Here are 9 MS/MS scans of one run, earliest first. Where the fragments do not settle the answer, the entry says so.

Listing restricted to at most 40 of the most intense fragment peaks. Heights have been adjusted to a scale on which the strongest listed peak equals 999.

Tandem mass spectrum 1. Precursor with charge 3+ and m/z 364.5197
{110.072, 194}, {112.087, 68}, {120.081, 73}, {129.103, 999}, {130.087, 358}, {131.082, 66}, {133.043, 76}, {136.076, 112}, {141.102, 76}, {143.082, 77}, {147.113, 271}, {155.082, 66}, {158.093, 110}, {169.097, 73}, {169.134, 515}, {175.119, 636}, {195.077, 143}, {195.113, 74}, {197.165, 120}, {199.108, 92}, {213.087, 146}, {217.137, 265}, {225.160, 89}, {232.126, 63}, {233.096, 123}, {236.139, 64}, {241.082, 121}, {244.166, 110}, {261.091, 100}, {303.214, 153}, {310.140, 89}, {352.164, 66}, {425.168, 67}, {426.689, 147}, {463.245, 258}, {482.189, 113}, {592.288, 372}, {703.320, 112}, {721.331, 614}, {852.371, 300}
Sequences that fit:
1. KLM[Oxidation]E[Dehydrated]EC[Carbamidomethyl]KR, probability 90%
Calculated monoisotopic mass: 1090.5263 Da | Precursor mass error: +10.0 ppm | Bond coverage: 5 of 7 | Order not fixed by the main ion series: K1-M3
Fragment assignments:
175.119  y1
592.288  y4
463.245  y3
303.214  y2
703.320  y5
158.093  y1-NH3
225.160  b2-NH3
133.043  imm C(cam)
195.113  b3^2+
112.087  imm R-NH3
352.164  y5^2+
232.126  y3^2+

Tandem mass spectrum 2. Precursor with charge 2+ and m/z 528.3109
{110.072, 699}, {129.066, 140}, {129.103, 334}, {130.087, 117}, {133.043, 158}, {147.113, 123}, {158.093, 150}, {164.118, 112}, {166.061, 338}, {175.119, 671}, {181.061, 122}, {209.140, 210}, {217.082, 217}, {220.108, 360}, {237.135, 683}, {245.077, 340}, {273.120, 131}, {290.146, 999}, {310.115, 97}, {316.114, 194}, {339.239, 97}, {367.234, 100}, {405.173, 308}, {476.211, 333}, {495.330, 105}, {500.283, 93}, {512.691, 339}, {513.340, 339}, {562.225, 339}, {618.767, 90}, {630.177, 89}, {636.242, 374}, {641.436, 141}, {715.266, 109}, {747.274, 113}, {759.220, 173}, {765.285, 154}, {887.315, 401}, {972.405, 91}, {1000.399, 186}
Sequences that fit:
1. DEAVKPLGVK, probability 90%
Calculated monoisotopic mass: 1054.6023 Da | Precursor mass error: +4.7 ppm | Bond coverage: 5 of 9 | Order not fixed by the main ion series: D1-E2, P6-V9
Fragment assignments:
245.077  b2
513.340  y5
129.103  y1-H2O
217.082  a2
316.114  b3
641.436  y6
147.113  y1
130.087  y1-NH3

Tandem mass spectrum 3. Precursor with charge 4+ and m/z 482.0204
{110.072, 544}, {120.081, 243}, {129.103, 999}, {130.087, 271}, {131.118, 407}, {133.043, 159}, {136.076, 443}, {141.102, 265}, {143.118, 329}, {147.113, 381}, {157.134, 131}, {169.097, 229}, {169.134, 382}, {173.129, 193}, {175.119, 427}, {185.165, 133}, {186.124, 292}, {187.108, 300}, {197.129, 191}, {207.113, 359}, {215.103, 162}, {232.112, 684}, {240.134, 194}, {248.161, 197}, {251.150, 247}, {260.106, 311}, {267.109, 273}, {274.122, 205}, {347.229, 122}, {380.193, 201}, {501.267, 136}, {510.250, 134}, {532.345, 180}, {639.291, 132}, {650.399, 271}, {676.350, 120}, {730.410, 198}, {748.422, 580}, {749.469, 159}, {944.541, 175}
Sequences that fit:
1. LC[Carbamidomethyl]VLHEKTPVSEK[Carbamidomethyl]VTK, probability 40%
Fragment assignments:
129.103  y1-H2O
748.422  y6
110.072  imm H
147.113  y1
130.087  y1-NH3
274.122  b2
380.193  int LHE
730.410  y6-H2O
248.161  y2
532.345  y4
944.541  y8
133.043  imm C(cam)
501.267  int VSEK[Carbamidomethyl]
510.250  int C[Carbamidomethyl]VLH
347.229  y3

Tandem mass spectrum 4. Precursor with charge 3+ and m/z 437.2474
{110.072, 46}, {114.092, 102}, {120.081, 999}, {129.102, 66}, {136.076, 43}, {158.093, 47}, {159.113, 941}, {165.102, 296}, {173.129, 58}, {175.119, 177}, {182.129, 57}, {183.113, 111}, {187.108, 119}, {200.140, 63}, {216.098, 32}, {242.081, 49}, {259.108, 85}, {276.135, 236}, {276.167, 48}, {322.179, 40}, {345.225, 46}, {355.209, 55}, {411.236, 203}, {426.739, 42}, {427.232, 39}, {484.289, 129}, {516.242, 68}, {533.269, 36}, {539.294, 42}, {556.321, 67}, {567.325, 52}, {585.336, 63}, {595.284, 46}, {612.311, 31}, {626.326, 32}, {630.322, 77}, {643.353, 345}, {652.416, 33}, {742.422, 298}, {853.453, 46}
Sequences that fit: not identified

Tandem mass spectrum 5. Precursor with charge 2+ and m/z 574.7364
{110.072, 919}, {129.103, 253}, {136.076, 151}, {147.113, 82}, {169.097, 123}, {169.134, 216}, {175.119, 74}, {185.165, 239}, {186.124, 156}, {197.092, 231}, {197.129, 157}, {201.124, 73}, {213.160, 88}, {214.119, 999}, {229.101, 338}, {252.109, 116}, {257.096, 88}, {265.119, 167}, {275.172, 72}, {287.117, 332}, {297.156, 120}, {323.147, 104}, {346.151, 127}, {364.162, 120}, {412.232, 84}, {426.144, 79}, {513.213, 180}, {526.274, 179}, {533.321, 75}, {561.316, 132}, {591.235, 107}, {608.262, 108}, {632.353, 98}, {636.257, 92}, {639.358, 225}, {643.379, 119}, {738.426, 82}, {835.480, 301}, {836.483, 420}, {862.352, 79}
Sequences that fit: no confident match

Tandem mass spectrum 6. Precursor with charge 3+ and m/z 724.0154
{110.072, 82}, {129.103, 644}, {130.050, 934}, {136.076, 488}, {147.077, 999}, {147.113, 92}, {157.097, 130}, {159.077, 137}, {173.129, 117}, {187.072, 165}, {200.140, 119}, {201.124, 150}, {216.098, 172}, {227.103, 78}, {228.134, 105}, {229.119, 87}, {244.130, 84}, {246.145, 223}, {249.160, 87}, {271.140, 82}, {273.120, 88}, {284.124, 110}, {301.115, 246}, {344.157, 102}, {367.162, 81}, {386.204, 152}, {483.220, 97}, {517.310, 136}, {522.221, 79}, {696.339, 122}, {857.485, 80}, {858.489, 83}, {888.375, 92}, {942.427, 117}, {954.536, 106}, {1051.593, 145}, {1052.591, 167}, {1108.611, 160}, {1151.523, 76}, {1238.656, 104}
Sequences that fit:
1. GVNTGAVGSYIYDKDPEGTVQ, probability 90%
Calculated monoisotopic mass: 2169.0226 Da | Precursor mass error: +0.8 ppm | Bond coverage: 5 of 20 | Order not fixed by the main ion series: G1-V2, T4-I11, Y12-T19
Fragment assignments:
147.077  y1
130.050  y1-NH3
129.103  a2
136.076  imm Y
246.145  y2
216.098  int NT
187.072  int EG
386.204  y4-H2O
201.124  int TV
159.077  int TG
157.097  b2
173.129  int TV-CO
284.124  int PEG
228.134  y2-H2O
344.157  int NTGA
483.220  b6-NH3
273.120  int NTG
229.119  y2-NH3
244.130  int DK
271.140  b3
522.221  int YDKD
227.103  int PE
1151.523  y10

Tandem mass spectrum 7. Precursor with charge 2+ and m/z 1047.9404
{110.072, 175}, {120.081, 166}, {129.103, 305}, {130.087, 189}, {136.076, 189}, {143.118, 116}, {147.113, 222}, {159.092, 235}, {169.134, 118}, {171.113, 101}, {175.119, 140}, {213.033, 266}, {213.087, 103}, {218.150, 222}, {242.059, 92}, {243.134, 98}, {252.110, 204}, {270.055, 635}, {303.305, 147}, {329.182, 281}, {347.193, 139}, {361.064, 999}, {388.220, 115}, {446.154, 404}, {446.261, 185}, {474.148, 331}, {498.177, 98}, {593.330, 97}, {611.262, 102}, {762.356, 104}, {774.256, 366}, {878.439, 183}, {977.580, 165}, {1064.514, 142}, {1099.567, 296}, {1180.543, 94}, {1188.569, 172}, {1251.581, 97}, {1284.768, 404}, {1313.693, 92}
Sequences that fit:
1. C[Pyro-carbamidomethyl]C[Carbamidomethyl]GLENGAADWGNNFVEAK, probability 75%
Fragment assignments:
361.064  b3
446.154  a4
774.256  b7
474.148  b4
129.103  y1-H2O
329.182  y3-H2O
159.092  imm W
218.150  y2
147.113  y1
130.087  y1-NH3
446.261  y4
878.439  y8
120.081  imm F
1064.514  y9
347.193  y3
143.118  int GL-CO
171.113  int GL
243.134  int LE
593.330  y5

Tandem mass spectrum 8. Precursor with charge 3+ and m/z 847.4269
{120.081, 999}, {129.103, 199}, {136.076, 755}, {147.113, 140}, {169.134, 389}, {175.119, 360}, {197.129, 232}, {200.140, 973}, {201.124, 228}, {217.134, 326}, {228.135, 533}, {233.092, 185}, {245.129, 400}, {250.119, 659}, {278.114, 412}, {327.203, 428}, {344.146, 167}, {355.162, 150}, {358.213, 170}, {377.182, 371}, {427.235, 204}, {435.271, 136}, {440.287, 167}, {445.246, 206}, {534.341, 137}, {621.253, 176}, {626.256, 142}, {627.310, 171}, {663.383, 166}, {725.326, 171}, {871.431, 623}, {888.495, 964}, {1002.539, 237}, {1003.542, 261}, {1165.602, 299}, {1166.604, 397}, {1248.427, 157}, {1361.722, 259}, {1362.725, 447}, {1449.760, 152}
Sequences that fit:
1. NYVEDIPFLSPVYNPQEVFIR at M+1, probability 25%
2. NYVEDIPFLSPVYN[Deamidated]PQEVFIR, probability 5%
Either deamidation, or the instrument picked a heavier isotope.
Fragment assignments, assuming the first:
120.081  imm F
888.495  y7
136.076  imm Y
250.119  a2
1362.725  y11 13C
278.114  b2
245.129  int PF
1166.604  y9 13C
169.134  int PV-CO
377.182  b3
175.119  y1
217.134  int PF-CO
1165.602  y9
1003.542  y8 13C
1361.722  y11
1002.539  y8
197.129  int PV
201.124  int LS
445.246  int PFLS
621.253  b5
358.213  int IPF
344.146  int VED
663.383  y5
355.162  int PQE
534.341  y4
435.271  y3

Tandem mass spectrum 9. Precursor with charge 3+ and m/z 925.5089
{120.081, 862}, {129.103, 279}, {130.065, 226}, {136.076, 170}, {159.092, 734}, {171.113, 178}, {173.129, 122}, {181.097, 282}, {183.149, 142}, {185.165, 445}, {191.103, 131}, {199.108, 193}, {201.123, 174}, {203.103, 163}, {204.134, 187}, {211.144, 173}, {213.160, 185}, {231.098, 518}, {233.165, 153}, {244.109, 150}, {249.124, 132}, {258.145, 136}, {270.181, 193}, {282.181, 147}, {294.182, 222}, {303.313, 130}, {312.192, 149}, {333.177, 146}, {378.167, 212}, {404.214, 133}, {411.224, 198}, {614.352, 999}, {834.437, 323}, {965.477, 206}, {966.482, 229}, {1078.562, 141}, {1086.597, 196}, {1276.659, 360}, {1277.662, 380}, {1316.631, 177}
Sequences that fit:
1. IVGINKQEFGWIIPTLMGYPLAEGK, probability 90%
Calculated monoisotopic mass: 2773.4877 Da | Precursor mass error: +6.2 ppm | Bond coverage: 11 of 24 | Order not fixed by the main ion series: I1-V2, I4-G10, W11-I13, P14-T15, G18-Y19, P20-L21, G24-K25
Fragment assignments:
614.352  y6
120.081  imm F
159.092  imm W
185.165  a2
1277.662  y12 13C
1276.659  y12
834.437  y8
181.097  int PT-H2O
129.103  y1-H2O
966.482  y9 13C
294.182  int IPT-H2O
965.477  y9
411.224  int PLAE
1086.597  b10
270.181  b3
199.108  int PT
204.134  y2
213.160  b2
171.113  int GI
211.144  int IP
136.076  imm Y
244.109  int GW
312.192  int IPT
282.181  int PLA
333.177  y3
183.149  int IP-CO
1078.562  y10
404.214  y4

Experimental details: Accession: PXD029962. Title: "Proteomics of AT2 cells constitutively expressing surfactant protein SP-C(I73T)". The sample under study is from Mus musculus. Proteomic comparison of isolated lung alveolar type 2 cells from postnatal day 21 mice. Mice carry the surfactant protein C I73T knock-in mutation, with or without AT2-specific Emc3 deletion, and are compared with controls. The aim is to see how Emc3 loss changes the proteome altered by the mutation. Experimental condition: strain: C57BL/6J; material: isolated lung alveolar type 2 cells; genotype: Sftpc I73T knock-in (I73T/CreERT). Enzyme: trypsin. Note that the data were acquired on Q Exactive HF with HCD fragmentation.